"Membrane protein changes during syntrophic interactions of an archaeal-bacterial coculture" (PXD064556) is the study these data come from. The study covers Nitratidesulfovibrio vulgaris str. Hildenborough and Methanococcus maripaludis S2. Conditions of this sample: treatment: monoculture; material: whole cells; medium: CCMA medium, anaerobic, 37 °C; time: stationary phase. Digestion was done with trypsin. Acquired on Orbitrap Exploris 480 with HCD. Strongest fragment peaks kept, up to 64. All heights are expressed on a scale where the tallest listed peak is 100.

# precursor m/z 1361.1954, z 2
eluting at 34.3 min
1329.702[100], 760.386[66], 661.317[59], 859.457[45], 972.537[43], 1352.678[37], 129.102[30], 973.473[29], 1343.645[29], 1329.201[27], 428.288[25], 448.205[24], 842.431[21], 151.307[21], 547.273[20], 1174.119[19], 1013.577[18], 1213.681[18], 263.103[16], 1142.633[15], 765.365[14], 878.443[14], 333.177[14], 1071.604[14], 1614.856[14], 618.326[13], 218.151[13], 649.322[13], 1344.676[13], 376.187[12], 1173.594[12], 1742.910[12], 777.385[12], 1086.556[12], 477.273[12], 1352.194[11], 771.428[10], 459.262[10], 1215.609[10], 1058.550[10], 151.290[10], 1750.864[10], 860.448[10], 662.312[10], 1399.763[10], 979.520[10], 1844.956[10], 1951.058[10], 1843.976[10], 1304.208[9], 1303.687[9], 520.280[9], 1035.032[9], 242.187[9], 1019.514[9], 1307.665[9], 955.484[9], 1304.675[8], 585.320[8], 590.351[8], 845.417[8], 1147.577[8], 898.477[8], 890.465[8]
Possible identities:
* DFIKNM(ox)ITGASQADAAVLVVNVDDAK, 99%
Molecular formula: C117H193N31O41S
Monoisotopic mass: 2720.3691 Da
Error: +2.6 ppm
Share of listed intensity explained: 55%
Backbone bonds with an ion: 20 of 25
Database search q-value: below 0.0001
Measured neutral mass: 2720.376 Da
Residues whose order the peaks leave open: K4-N5, G9-A10, S11-Q12, A13-D14, A25-K26
Labelled peaks: {"y7": 760.386, "y6": 661.317, "y8": 859.457, "y9": 972.537, "parent-NH3++": 1352.678, "y1-H2O": 129.102, "parent-CH4SO++": 1329.201, "y4": 448.205, "y8-NH3": 842.431, "y5": 547.273, "y12": 1213.681, "b2": 263.103, "y11": 1142.633, "b6": 765.365, "b7": 878.443, "y3": 333.177, "y10": 1071.604, "y16": 1614.856, "b5": 618.326, "y2": 218.151, "b3": 376.187, "y23++": 1173.594, "y18": 1742.910, "parent-H2O++": 1352.194, "b7-H2O": 860.448, "y14": 1399.763, "b18-H2O": 1844.956, "y19": 1843.976, "y25++": 1303.687, "IK internal": 242.187}